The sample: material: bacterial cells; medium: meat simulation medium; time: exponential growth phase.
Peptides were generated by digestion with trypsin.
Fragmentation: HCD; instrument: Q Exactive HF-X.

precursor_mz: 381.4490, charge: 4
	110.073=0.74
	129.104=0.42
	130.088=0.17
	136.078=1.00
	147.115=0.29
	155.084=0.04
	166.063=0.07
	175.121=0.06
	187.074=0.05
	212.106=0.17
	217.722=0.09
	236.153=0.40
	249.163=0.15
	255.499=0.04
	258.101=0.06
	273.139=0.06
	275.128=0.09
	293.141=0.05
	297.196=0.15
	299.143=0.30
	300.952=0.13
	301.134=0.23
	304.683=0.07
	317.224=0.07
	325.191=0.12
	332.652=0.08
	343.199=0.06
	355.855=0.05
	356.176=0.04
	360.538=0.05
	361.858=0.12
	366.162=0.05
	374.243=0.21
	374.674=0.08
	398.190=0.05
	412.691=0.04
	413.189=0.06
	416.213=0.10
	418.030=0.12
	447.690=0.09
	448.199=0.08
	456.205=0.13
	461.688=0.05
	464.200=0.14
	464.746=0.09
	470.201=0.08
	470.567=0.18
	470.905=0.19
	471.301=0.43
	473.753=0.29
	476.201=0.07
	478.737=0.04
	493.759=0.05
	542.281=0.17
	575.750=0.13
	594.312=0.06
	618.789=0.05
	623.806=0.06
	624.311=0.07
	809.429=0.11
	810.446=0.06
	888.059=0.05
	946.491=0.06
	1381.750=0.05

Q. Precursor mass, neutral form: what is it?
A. By the relation M = (m/z − 1.00728) × 4, M is 1521.767 Da.

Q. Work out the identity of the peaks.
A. 147.115 -> y1; 317.224 -> y3; 374.243 -> y4; 471.301 -> y5; 236.153 -> y5^2+; 304.683 -> y6^2+; 809.429 -> y8; 946.491 -> y9; 473.753 -> y9^2+; 542.281 -> y10^2+; 361.858 -> y10^3+; 623.806 -> y11^2+; 416.213 -> y11^3+; 470.567 -> y12^3+; 129.104 -> y1-H2O; 130.088 -> y1-NH3; 464.746 -> y9-H2O^2+; 249.163 -> a2; 155.084 -> internal-PG; 212.106 -> internal-PGG; 273.139 -> internal-YH-CO; 275.128 -> internal-HH; 301.134 -> internal-YH; 325.191 -> internal-PGGL; 464.200 -> internal-YYH; 110.073 -> immonium H; 136.078 -> immonium Y; 470.905 -> y12^3+ isotope; 624.311 -> y11^2+ isotope

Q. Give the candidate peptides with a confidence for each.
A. IYYHHSNHPGGLK (very high, 99%)

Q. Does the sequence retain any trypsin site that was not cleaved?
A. None.

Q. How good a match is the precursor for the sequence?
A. Calculated m/z 381.4442 implies an error of +12.6 ppm.

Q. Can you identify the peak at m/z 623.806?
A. The peak at m/z 623.806 is y11^2+: the last 11 residues (YHHSNHPGGLK), charge 2+.